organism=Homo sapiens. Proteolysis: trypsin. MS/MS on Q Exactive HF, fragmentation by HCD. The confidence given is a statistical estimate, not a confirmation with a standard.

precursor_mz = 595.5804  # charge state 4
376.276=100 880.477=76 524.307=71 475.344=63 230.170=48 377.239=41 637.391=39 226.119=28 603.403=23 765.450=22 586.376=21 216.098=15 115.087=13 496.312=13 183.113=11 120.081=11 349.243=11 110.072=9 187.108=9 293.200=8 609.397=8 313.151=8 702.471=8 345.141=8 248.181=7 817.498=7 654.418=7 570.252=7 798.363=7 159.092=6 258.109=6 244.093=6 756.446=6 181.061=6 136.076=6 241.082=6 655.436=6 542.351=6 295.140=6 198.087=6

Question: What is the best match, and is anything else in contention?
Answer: (tmt)-FFLQDPQSQELDVQVK(tmt) [almost certain]

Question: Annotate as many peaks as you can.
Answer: 120.081 imm. F, 198.087 internal-QS-18, 216.098 internal-QS, 226.119 internal-PQ, 230.170 whole tag, 244.093 internal-QD, 258.109 internal-QE, 295.140 internal-PQS-18, 313.151 internal-PQS, 345.141 internal-SQE, 349.243 a1, 376.276 y1, 377.239 b1, 475.344 y2, 496.312 a2, 524.307 b2, 570.252 internal-PQSQE, 586.376 y3-17, 603.403 y3, 609.397 a3, 637.391 b3, 702.471 y4, 765.450 b4, 817.498 y5, 880.477 b5

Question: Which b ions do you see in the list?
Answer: b1, b2, b3, b4 and b5.

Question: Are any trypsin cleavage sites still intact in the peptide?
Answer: No.

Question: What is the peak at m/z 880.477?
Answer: Peak m/z 880.477 -> b5: the first 5 residues (FFLQD), charge 1+.